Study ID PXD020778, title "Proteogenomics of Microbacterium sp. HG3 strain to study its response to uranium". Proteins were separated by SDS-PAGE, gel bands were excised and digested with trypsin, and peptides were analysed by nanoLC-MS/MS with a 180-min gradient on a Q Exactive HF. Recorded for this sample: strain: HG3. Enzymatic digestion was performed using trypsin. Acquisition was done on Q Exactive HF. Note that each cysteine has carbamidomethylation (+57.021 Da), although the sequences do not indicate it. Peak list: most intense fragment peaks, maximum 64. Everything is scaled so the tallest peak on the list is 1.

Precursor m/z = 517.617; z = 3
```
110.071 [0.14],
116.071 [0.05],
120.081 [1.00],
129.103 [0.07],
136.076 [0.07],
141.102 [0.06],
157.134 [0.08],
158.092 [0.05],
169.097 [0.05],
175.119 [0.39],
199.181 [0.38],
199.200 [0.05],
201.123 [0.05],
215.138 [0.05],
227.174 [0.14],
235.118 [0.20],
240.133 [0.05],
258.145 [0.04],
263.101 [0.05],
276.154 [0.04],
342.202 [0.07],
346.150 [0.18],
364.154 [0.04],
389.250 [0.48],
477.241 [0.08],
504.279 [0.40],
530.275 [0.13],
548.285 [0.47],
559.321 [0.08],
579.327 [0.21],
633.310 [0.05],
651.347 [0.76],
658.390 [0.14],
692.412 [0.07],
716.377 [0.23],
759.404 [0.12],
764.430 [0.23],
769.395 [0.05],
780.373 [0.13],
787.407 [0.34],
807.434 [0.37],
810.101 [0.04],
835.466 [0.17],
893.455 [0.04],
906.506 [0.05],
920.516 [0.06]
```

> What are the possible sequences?
HPELAPAALFDTLR
Confidence in the match: confident, 99%

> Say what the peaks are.
immonium H = 110.071; immonium F = 120.081; int. AP-CO = 141.102; y1-NH3 = 158.092; int. AP = 169.097; y1 = 175.119; int. TL = 215.138; b2 = 235.118; int. APA = 240.133; int. FD = 263.101; b3-H2O = 346.150; b3 = 364.154; y3 = 389.250; b4 = 477.241; y4 = 504.279; b5-H2O = 530.275; b5 = 548.285; y5 = 651.347; b7 = 716.377; y6 = 764.430; b8-H2O = 769.395; b8 = 787.407; y7 = 835.466; y8 = 906.506
Probable co-eluting peptide: ILDLGFVTR, 2+, precursor 517.31. Ions: b2 = 227.174; b3 = 342.202; y5 = 579.327; y6 = 692.412; y7 = 807.434; y8 = 920.516